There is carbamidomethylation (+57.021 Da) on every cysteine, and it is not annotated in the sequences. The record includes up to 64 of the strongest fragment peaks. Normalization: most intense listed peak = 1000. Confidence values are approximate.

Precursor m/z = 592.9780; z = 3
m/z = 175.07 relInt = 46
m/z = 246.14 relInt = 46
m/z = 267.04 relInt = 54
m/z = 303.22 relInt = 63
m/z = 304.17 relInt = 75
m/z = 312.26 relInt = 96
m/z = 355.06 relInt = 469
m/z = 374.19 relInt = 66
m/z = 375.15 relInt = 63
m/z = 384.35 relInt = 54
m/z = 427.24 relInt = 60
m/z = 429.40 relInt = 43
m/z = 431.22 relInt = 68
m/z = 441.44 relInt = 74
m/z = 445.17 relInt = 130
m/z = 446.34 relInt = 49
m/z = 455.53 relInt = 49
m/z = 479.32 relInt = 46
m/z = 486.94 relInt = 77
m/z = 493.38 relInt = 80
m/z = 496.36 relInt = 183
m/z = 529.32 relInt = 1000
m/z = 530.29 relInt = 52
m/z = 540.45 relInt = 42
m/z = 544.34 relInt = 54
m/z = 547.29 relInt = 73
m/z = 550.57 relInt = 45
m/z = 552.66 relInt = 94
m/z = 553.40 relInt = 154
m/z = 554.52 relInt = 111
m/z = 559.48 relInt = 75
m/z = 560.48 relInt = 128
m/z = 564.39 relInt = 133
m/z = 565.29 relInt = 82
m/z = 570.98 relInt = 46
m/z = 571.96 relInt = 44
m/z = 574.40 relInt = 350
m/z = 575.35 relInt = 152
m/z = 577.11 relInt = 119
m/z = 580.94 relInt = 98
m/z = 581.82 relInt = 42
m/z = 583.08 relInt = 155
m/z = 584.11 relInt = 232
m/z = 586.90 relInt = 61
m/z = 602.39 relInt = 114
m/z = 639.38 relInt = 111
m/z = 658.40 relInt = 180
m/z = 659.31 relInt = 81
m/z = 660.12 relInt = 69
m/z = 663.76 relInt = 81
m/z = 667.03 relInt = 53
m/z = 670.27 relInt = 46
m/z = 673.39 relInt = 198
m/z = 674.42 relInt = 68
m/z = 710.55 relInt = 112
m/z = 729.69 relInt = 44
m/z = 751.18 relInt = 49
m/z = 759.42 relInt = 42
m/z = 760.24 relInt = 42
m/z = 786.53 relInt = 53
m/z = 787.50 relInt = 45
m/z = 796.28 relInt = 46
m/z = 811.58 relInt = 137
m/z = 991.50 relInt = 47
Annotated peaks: y1 at 175.07; y2 at 246.14; y3 at 303.22; y4 at 374.19; y5-H2O at 427.24; y5 or b12 3+ at 445.17; b9 2+ at 496.36; b16-H2O 3+ at 529.32; b10 2+ at 552.66; y6 at 574.40; y6 isotope at 575.35; b11 2+ at 602.39; y13 2+ at 663.76; b12 2+ at 667.03; y7 at 673.39; y7 isotope at 674.42; y8 at 786.53; b9 at 991.50
Possible sequences:
1. ISHLGHSCVLVEAAGAR	99%
PTMs: only the fixed ones | Elemental formula: C75H125N25O23S | Calculated monoisotopic mass: 1775.9101 Da | Precursor mass error: +1.2 ppm | Bonds covered: 9 of 16 | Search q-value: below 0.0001 | Taxon: Cutibacterium granulosum | Precursor neutral mass: 1775.912 Da | Order not shown by the fragments: I1-L4, G5-V9

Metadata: The sample material stems from Cutibacterium granulosum DSM 20700. Protease used: trypsin. Acquisition: CID on Orbitrap Fusion Lumos. The fragment scans are low resolution (about ±0.5 m/z).